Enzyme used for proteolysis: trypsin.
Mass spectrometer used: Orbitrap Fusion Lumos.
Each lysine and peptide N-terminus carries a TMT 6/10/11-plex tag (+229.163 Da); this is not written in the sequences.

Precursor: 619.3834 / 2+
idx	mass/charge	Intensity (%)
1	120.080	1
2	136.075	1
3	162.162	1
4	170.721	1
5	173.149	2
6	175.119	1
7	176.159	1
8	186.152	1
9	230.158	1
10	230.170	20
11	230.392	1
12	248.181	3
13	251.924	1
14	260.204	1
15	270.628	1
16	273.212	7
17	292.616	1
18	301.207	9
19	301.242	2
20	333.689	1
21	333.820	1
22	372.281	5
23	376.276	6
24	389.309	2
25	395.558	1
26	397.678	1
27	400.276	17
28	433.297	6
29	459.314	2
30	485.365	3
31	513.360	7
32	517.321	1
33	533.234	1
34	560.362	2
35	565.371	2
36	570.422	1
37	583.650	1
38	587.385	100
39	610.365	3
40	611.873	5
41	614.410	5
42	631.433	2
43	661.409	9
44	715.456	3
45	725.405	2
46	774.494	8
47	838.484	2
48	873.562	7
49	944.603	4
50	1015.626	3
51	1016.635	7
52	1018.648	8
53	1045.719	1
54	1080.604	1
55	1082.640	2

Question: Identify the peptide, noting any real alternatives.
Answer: AVITTM(ox)K
Confidence: almost certain, 99%
Other possibilities: none in contention

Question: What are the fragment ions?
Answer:
- y1, 376.28
- y4, 725.41
- y5, 838.48
- b1, 301.21
- b2, 400.28
- b3, 513.36
- b4, 614.41
- b5, 715.46
- y2-64, 459.31
- y3-64, 560.36
- y4-64, 661.41
- y5-64, 774.49
- y6-64, 873.56
- a1, 273.21
- a2, 372.28
- a3, 485.37
- precursor-64(2+), 587.39
- cleaved tag, 230.17

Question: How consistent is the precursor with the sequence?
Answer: The error is +0.4 ppm, given a calculated m/z of 619.3831.

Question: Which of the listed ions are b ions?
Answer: b1, b2, b3, b4 and b5.

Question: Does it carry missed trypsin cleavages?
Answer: None.

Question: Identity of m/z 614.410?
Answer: The ion b4 accounts for m/z 614.410: the first 4 residues (AVIT), charge 1+.